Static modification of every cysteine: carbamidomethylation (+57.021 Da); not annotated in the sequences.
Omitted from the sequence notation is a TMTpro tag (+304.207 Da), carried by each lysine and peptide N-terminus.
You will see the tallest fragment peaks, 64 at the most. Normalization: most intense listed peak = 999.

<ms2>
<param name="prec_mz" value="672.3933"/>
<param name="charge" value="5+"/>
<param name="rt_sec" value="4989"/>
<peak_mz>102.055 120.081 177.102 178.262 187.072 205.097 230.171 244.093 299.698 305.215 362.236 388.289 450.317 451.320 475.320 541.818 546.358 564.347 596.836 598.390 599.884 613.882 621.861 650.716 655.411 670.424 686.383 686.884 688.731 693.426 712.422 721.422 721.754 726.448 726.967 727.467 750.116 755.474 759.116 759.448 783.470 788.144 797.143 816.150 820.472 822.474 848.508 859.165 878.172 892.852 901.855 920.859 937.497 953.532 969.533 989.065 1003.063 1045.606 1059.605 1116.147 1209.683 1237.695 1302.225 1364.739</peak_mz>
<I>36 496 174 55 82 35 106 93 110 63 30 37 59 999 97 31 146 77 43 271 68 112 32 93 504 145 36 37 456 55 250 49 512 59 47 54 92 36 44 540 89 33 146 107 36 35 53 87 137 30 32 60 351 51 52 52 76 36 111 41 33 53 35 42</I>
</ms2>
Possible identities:
- GIAFEDVRVPKENVLIGEGAGFK | almost certain
Modifications: only the fixed ones
Molecular formula: C135[13C]21H252N32[15N]6O42
Calculated mass: 3356.9278 Da
Explained intensity: 76%
Cleavages seen: 18 of 22
Protein match: Medium-chain specific acyl-CoA dehydrogenase, mitochondrial (Acadm, P45952)
Measured neutral mass: 3356.930 Da
Marked peaks:
102.055,immonium E
120.081,immonium F
177.102,int(GF-CO)
187.072,int(GE)
205.097,int(GF)
244.093,int(EN)
299.698,y(2)²⁺
305.215,whole tag
362.236,b(1)
451.320,y(1)
475.320,b(2)
541.818,y(8)²⁺
546.358,b(3)
596.836,b(8)²⁺
598.390,y(2)
650.716,b(12)³⁺
655.411,y(3)
686.383,b(10)-NH3²⁺
686.884,b(10)-NH3²⁺ M+1
688.731,b(13)³⁺
693.426,b(4)
721.754,b(14)³⁺
726.448,y(4)
759.448,b(15)³⁺
783.470,y(5)
797.143,b(16)³⁺
816.150,b(17)³⁺
822.474,b(5)
859.165,b(18)³⁺
878.172,b(19)³⁺
901.855,b(20)³⁺
920.859,b(21)³⁺
937.497,b(6)
969.533,y(7)

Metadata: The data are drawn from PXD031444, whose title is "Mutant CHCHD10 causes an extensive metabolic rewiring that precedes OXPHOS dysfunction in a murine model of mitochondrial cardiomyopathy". Material from Mus musculus was analysed. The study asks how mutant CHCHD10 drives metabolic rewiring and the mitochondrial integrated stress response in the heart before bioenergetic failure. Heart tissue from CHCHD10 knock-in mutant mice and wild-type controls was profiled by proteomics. Digestion was done with trypsin. Spectra were recorded on Orbitrap Fusion Lumos using HCD fragmentation.